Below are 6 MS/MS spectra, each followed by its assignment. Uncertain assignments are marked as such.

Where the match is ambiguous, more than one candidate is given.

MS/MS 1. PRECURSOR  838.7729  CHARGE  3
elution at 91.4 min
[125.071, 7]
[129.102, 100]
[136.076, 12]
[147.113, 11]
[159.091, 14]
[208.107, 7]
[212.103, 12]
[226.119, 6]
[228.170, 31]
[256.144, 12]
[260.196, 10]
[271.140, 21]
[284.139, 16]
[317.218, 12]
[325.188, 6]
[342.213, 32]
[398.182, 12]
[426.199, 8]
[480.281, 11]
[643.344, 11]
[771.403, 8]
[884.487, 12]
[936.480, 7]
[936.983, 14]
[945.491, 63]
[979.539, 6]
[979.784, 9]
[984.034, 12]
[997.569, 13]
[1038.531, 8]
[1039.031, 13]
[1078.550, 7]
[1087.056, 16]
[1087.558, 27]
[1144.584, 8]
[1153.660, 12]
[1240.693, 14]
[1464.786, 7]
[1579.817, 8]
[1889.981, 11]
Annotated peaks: 129.102 y1-H2O, 136.076 Imm-Y, 147.113 y1, 159.091 Imm-W, 212.103 int NP, 228.170 b2, 256.144 int PW-CO, 260.196 y2, 284.139 int PW, 317.218 y3, 325.188 b3-NH3, 342.213 b3, 398.182 int NPW, 426.199 int PNVD, 480.281 y4, 643.344 y5, 771.403 y6, 884.487 y7, 936.983 y17-NH3^2, 945.491 y17^2, 997.569 y8, 1038.531 y18^2, 1039.031 y18^2+i, 1078.550 y19-NH3^2, 1087.056 y19^2, 1087.558 y19^2+i, 1153.660 y10, 1240.693 y11, 1464.786 y13, 1579.817 y14, 1889.981 y17
ID: VKNPWPNVDSHSGVLLQYYGLK
Confidence: 0.99
Molecular formula: C117H176N30O32
Monoisotopic mass: 2513.3067 Da
Bonds covered: 16 of 21
From protein: Citrate synthase (LOC113496076, A0A7E5VS57)
Neutral mass: 2513.297 Da
Order not fixed by the main ion series: V1-K2, P6-V8, S10-H11, G13-V14

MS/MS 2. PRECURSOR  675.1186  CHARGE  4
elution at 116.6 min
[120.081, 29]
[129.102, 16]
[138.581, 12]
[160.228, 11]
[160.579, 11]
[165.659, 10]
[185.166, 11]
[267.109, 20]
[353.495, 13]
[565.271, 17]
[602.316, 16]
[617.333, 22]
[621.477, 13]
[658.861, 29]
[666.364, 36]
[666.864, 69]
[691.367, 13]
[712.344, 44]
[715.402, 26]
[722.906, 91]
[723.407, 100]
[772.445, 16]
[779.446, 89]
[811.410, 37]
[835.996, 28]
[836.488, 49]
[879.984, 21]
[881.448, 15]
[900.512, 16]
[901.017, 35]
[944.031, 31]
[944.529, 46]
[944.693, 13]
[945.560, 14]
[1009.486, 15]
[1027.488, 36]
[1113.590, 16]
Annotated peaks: 120.081 Imm-F, 129.102 y1-H2O, 267.109 b2, 565.271 b5, 666.364 y10^2, 712.344 b6, 722.906 y11^2, 723.407 y11^2+i, 779.446 y12^2, 811.410 b7, 835.996 y13^2, 900.512 y14^2, 944.031 y15^2, 944.529 y15^2+i, 1009.486 b9-H2O, 1027.488 b9
ID: EHIQGFVSELLLVGNYYRRLYK
Confidence: 0.90
Molecular formula: C126H193N33O33
Monoisotopic mass: 2696.4439 Da
Bonds covered: 9 of 21
From protein: Gamma-tubulin complex component 6 (LOC113495581, A0A7E5VPD4)
Neutral mass: 2696.445 Da
Order not fixed by the main ion series: E1-H2, I3-G5, V13-K22

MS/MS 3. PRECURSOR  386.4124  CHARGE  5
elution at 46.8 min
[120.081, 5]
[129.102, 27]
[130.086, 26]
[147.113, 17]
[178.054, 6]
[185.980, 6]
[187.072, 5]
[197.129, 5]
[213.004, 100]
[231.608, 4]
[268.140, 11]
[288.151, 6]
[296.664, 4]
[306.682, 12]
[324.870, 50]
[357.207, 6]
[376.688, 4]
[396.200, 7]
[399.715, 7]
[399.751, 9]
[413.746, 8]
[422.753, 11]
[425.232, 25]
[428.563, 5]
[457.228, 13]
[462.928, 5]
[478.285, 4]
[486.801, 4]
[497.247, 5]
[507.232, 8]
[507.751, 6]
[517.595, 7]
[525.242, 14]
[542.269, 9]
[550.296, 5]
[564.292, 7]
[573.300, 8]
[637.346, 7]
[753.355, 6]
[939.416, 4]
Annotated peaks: 129.102 y1-H2O, 130.086 y1-NH3, 147.113 y1, 187.072 int DA, 268.140 b2-NH3, 324.870 y8^3, 376.688 b6-H2O^2, 396.200 b3-NH3, 425.232 y11^3, 462.928 y12^3, 478.285 y8-NH3^2, 486.801 y8^2, 525.242 b4-NH3, 542.269 b4, 637.346 y11^2, 753.355 b6-NH3, 939.416 b8-NH3
ID: QRQEIDADLRRADTLK
Confidence: 0.90
Molecular formula: C79H138N28O28
Monoisotopic mass: 1927.0235 Da
Bonds covered: 4 of 15
From protein: Structural maintenance of chromosomes protein (LOC113502179, A0A7E5WFC3)
Neutral mass: 1927.026 Da
Order not fixed by the main ion series: Q1-E4, D6-D8, L9-L15

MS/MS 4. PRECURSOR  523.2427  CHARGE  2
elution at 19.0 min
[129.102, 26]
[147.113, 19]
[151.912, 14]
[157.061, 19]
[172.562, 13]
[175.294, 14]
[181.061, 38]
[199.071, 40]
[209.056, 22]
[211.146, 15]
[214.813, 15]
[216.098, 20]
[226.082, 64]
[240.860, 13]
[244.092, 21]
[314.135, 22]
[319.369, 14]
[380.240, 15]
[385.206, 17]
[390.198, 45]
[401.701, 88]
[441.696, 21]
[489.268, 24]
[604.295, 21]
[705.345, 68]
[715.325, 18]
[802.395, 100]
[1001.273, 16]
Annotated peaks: 129.102 y1-H2O, 147.113 y1, 216.098 a2, 226.082 b2-H2O, 244.092 b2, 314.135 int PTD, 390.198 y3, 401.701 y7^2, 489.268 y4, 604.295 y5, 705.345 y6, 802.395 y7
ID: ENPTDVNEK
Confidence: 0.99
Molecular formula: C42H68N12O19
Monoisotopic mass: 1044.4724 Da
Bonds covered: 6 of 8
From protein: Zinc finger protein 91-like isoform X1 (LOC113500940, A0A7E5WAF0)
Neutral mass: 1044.471 Da
Order not fixed by the main ion series: E1-N2, N7-E8

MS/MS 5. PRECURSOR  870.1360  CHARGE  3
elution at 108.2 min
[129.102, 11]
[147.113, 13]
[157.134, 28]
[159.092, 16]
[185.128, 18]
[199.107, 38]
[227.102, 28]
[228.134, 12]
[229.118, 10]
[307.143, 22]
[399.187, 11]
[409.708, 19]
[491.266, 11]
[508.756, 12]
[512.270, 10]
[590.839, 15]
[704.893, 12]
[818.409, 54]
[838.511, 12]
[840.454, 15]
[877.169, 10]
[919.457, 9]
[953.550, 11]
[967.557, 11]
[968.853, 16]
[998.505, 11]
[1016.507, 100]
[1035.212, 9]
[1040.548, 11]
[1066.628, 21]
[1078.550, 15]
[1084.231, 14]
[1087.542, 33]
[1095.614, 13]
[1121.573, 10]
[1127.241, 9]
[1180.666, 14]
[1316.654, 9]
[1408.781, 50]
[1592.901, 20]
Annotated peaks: 129.102 y1-H2O, 147.113 y1, 157.134 a2, 185.128 b2, 199.107 int PT, 228.134 int LN, 229.118 int ID, 307.143 y2, 399.187 int PTEA, 409.708 y7^2, 491.266 y4, 508.756 y9^2, 512.270 int PTEAI, 590.839 b10^2, 704.893 b12^2, 818.409 y7, 840.454 b7, 919.457 y8, 953.550 b8, 998.505 y9-H2O, 1016.507 y9, 1066.628 b9, 1087.542 y10, 1180.666 b10, 1408.781 b12, 1592.901 b14
ID: ALEQELRLLNIDIAPTPTEAIC(+57.02)K
Confidence: 0.99
Molecular formula: C114H194N30O37S
Monoisotopic mass: 2607.3942 Da
Bonds covered: 13 of 22
From protein: DNA methyltransferase 1-associated protein 1 (LOC113497608, A0A7E5VXE6)
Neutral mass: 2607.386 Da
Order not fixed by the main ion series: A1-L2, E3-R7, I11-D12, P17-E19, A20-I21

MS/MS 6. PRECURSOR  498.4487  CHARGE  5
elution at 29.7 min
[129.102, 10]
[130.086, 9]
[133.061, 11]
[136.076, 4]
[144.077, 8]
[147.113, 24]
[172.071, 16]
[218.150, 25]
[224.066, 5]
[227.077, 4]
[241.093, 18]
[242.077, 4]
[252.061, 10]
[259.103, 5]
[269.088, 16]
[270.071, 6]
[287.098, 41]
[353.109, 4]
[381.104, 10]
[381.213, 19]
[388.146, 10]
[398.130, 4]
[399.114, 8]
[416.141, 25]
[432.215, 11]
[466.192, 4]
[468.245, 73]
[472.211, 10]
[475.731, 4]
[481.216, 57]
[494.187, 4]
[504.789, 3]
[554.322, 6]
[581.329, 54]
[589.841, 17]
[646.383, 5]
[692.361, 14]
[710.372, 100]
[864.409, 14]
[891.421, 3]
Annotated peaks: 129.102 y1-H2O, 130.086 y1-NH3, 147.113 y1, 504.789 y8^2, 554.322 y9^2, 581.329 y10-NH3^2, 589.841 y10^2, 646.383 y11^2
ID: M(+15.99)NSEARSC(+57.02)TGSLAVHPRSRDIK
Confidence: 0.60
Other possibilities: other 0.40
Neutral mass: 2487.207 Da

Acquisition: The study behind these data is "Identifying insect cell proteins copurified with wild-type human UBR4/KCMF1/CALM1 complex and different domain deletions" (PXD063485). The biological source of the sample is Trichoplusia ni. Sample conditions: strain: High Five cells; material: purified recombinant human UBR4/KCMF1/CALM1 complex with copurified insect proteins; extract: HisTrap affinity and size-exclusion purification. The protease used was trypsin. Instrument and fragmentation method: Orbitrap Exploris 480, HCD.